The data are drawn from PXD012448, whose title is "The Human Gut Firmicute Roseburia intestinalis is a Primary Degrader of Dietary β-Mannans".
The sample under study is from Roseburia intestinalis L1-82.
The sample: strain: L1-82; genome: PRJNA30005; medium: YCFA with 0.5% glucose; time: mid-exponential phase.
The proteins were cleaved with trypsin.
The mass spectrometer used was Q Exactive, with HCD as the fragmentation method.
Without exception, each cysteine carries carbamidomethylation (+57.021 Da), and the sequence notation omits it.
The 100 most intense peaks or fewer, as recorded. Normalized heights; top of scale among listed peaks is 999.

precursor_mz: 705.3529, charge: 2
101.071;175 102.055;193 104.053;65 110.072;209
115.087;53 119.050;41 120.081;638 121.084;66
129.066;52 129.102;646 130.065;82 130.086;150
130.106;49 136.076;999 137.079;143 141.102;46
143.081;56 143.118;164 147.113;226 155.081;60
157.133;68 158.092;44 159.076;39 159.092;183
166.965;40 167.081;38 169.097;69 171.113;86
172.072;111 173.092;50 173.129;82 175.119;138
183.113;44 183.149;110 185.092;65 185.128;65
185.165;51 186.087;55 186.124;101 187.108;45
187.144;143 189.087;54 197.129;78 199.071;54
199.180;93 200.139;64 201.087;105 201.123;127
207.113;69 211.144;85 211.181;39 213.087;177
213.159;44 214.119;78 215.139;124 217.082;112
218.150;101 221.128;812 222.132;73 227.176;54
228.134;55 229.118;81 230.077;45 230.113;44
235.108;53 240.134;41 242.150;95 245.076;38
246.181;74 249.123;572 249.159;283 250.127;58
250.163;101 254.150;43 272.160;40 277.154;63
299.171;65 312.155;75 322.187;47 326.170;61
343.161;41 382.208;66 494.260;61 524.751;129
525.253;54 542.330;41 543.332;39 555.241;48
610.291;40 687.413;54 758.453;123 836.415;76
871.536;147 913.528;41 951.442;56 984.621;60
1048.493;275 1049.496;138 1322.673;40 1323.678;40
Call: TFLPDLNDFEAK (confidence 0.99)
Precursor error: +2.7 ppm | Intensity explained: 41% | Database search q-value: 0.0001
What each peak is: y1 = 147.113 | y2 = 218.150 | y4 = 494.260 | y7 = 836.415 | y8 = 951.442 | y9 = 1048.493 | y9++ = 524.751 | b2 = 249.123 | y1-H2O = 129.102 | y1-NH3 = 130.086 | y2-H2O = 200.139 | y2-NH3 = 201.123 | a2 = 221.128 | internal-LPD = 326.170 | internal-DLN = 343.161 | internal-PDLND = 555.241 | imm. E = 102.055 | imm. F = 120.081 | imm. F 13C = 121.084 | y1-H2O 13C = 130.106 | a2 13C = 222.132 | b2 13C = 250.127 | y9++ 13C = 525.253 | y9 13C = 1049.496